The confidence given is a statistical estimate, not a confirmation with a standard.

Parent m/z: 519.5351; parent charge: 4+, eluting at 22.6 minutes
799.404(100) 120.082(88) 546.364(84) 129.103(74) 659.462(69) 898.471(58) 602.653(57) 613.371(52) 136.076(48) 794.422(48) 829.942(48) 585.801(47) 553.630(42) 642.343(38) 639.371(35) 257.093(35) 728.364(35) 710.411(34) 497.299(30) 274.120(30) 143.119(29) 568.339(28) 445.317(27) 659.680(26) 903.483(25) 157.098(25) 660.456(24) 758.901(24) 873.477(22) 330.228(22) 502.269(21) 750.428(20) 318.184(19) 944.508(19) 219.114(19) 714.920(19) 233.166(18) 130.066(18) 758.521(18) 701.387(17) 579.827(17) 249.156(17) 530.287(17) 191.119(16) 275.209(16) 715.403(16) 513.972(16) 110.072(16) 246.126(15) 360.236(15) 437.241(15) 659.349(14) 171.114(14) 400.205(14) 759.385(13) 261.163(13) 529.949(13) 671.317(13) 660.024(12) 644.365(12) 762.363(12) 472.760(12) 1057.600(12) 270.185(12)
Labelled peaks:
y3 +GRK: 360.236
y4 +H: 497.299
y4++: 249.156
y5 +A: 568.339
y6 +A: 639.371
y7 +A: 710.411
y8 +Y: 873.477
y8++: 437.241
y9 +A: 944.508
y9++: 472.760
y10 +L: 1057.600
y11++ +T: 579.827
y13++ +DK: 701.387
y14++ +D: 758.901
y15++ +A: 794.422
y15+++: 529.949
y16++ +A: 829.942
y16+++: 553.630
y17++ +F: 903.483
y17+++: 602.653
y19+++ +GL: 659.349
b2 +VG: 157.098
b3 +L: 270.185
a2: 129.103
internal GL-CO: 143.119
internal GL: 171.114
internal FA-CO: 191.119
internal FA: 219.114
internal LF-CO: 233.166
internal LF: 261.163
internal GLF: 318.184
imm H: 110.072
imm F: 120.082
imm Y: 136.076
y15+++ 13C: 530.287
y19+++ 13C: 659.680
Interpretation: VGLFAADDKTLAYAAAHGRK
Posterior probability: 0.99
Formula: C93H147N27O27
Theoretical neutral mass: 2074.0960 Da
Mass error: +7.4 ppm
Intensity explained: 53%
Protein match: 3-isopropylmalate dehydratase large subunit (leuC, A0A4P6HQ03)
Neutral mass: 2074.111 Da
Order not shown by the fragments: D8-K9, G18-K20
Probable co-eluting peptide: KPFEPEAVLTAVKK, charge 3, m/z 519.64; its peaks: y2 275.209, y4 445.317, b4 502.269, y5 546.364, b6 728.364, y7 758.521, b7 799.404, b8 898.471

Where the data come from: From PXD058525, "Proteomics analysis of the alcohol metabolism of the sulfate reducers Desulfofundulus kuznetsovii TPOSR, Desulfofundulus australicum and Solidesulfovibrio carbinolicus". Recorded for this sample: material: cells; genotype: wild type; treatment: electron donor: ethanol; dose: 20 mM; medium: sulfate basal medium with cobalt and vitamin B12; time: mid-exponential phase. Digest: trypsin. MS2 spectra: HCD, acquired on Orbitrap Exploris 480.